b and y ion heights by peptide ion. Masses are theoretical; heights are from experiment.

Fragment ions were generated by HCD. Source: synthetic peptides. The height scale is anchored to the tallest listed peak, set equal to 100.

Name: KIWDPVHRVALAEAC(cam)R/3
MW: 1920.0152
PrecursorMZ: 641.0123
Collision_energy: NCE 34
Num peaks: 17
175.119 15 y1
242.186 4 b2
406.187 5 y3
428.266 1 b3
523.282 2 y9²⁺
535.229 1 y4
543.293 3 b4
591.812 4 y10²⁺
606.266 1 y5
641.346 26 y11²⁺
689.872 100 y12²⁺
719.350 2 y6
747.386 7 y13²⁺
790.388 3 y7
840.425 33 y14²⁺
889.456 4 y8
896.967 13 y15²⁺

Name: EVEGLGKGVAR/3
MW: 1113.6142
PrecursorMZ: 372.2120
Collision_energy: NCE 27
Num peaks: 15
175.119 8 y1
229.118 3 b2
246.156 16 y2
265.674 8 y5²⁺
294.185 51 y6²⁺
345.224 6 y3
350.727 18 y7²⁺
379.238 100 y8²⁺
402.246 73 y4
443.759 73 y9²⁺
493.293 6 y10²⁺
530.341 9 y5
587.362 45 y6
700.446 2 y7
757.468 3 y8

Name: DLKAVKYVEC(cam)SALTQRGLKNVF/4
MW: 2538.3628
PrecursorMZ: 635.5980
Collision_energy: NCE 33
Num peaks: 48
166.086 100 y1
229.118 50 b2
265.155 42 y2
321.191 2 y8³⁺
328.211 3 b6²⁺
339.203 12 y6²⁺
357.213 16 b3
379.198 6 y3
409.742 26 b7²⁺
417.253 1 y7²⁺
428.250 60 b4
459.276 13 b8²⁺
498.601 6 y13³⁺
507.293 11 y4
523.798 10 b9²⁺
527.319 53 b5
531.806 10 y9²⁺
588.348 16 y10²⁺
603.813 4 b10²⁺
623.867 13 y11²⁺
628.993 2 y16³⁺
640.672 14 b17³⁺
647.329 4 b11²⁺
655.414 8 b6
667.383 23 y12²⁺
671.691 19 y17³⁺
678.366 7 b18³⁺
682.848 5 b12²⁺
704.714 6 y18³⁺
721.065 12 b19³⁺
728.393 22 y19³⁺
739.390 5 b13²⁺
747.398 29 y13²⁺
759.079 12 b20³⁺
771.091 17 y20³⁺
789.913 2 b14²⁺
811.920 31 y14²⁺
818.477 12 b7
833.499 2 y7
861.454 16 y15²⁺
942.985 16 y16²⁺
960.504 8 b17²⁺
961.558 5 y8
1007.033 8 y17²⁺
1017.046 7 b18²⁺
1046.588 3 b9
1062.605 7 y9
1081.094 4 b19²⁺